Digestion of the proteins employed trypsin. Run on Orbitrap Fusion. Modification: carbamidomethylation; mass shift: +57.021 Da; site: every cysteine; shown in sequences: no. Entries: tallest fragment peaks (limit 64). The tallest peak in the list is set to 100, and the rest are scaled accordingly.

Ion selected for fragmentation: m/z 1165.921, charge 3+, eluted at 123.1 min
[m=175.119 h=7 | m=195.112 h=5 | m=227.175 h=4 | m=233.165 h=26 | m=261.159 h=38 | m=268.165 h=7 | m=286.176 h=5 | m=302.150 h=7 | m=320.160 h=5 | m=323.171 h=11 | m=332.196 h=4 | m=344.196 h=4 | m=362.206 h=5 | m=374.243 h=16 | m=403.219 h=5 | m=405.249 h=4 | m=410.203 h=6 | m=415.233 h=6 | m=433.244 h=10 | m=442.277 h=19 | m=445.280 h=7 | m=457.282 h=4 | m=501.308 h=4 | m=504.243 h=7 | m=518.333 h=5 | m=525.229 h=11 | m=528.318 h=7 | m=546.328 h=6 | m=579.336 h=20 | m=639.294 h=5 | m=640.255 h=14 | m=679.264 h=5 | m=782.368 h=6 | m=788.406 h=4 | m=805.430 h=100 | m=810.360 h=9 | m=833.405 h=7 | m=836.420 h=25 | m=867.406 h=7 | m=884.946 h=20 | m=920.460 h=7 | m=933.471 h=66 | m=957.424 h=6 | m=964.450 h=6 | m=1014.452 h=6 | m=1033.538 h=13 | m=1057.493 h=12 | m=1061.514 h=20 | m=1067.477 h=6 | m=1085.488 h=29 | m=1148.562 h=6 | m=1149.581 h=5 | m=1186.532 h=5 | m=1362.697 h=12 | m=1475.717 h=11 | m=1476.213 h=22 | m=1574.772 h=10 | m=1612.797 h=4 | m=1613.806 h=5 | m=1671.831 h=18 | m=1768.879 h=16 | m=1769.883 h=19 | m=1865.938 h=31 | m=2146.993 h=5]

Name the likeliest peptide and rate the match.
* FLLATPPQSDDGLFGAPPPPDTLDIDPEHPVAR	confident, 99%

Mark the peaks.
175.119 y1 | 442.277 y4 | 579.336 y5 | 805.430 y7 | 403.219 y7++ | 920.460 y8 | 1033.538 y9 | 1148.562 y10 | 1362.697 y12 | 1574.772 y14 | 1671.831 y15 | 836.420 y15++ | 1768.879 y16 | 884.946 y16++ | 1865.938 y17 | 933.471 y17++ | 1475.717 y28++ | 261.159 b2 | 374.243 b3 | 445.280 b4 | 546.328 b5 | 788.406 y7-NH3 | 528.318 b5-H2O | 1612.797 b16-H2O | 233.165 a2 | 518.333 a5 | 195.112 internal PP | 227.175 internal LL | 268.165 internal PVA | 286.176 internal LAT | 323.171 internal PPQ | 410.203 internal PPQS | 504.243 internal PPPPD | 525.229 internal PPQSD | 639.294 internal PPDTLD | 640.255 internal PPQSDD | 1476.213 y28++ 13C | 1613.806 b16-H2O 13C | 1769.883 y16 13C

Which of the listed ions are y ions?
y1, y4, y5, y7, y8, y9, y10, y12, y14, y15, y16, y17 and y28.

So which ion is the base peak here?
What appears at m/z 805.430 is y7, namely the last 7 residues (PEHPVAR), charge 1+.